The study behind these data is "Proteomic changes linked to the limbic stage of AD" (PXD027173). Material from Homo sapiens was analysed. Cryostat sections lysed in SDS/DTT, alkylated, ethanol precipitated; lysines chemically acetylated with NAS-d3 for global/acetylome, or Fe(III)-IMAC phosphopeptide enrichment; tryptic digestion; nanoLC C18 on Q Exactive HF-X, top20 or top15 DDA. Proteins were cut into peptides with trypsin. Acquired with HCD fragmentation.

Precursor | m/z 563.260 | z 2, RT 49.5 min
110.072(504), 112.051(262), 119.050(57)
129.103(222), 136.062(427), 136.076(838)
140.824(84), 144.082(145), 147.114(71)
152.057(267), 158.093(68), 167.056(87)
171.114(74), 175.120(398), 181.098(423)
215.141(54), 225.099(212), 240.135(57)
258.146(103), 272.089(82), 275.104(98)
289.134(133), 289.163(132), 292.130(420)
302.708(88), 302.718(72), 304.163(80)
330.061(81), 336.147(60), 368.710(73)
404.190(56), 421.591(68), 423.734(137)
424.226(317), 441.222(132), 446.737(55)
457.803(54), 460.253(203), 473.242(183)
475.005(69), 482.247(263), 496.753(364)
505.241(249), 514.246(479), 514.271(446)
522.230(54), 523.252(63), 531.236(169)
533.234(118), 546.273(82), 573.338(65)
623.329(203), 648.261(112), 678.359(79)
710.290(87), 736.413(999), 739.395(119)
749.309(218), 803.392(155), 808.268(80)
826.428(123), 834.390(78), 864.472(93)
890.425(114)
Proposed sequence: YQLS(ph)IHER
Chance of being right: 0.99
Elemental formula: C46H73N14O17P; Calculated mass: 1124.5016 Da; Intensity explained: 39%; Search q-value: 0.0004; From protein: Sodium/potassium-transporting ATPase subunit alpha-2 (ATP1A2, P50993); Position in protein: 486-493; Organism: Homo sapiens; Measured neutral mass: 1124.505 Da; Residues the ladder does not order: Y1-Q2, L3-I5
Ion assignments: y_1 (175.120); y_2 (304.163); y_3 (441.222); y_6 (834.390); b_2 (292.130); y_1-NH3 (158.093); y_5-H3PO4 (623.329); y_6-H3PO4 (736.413); y_6-H3PO4 2+ (368.710); y_7-H3PO4 (864.472); b_2-NH3 (275.104); prec-H3PO4 2+ (514.271); int. LS(ph)IH (531.236); immonium H (110.072); immonium Y (136.076)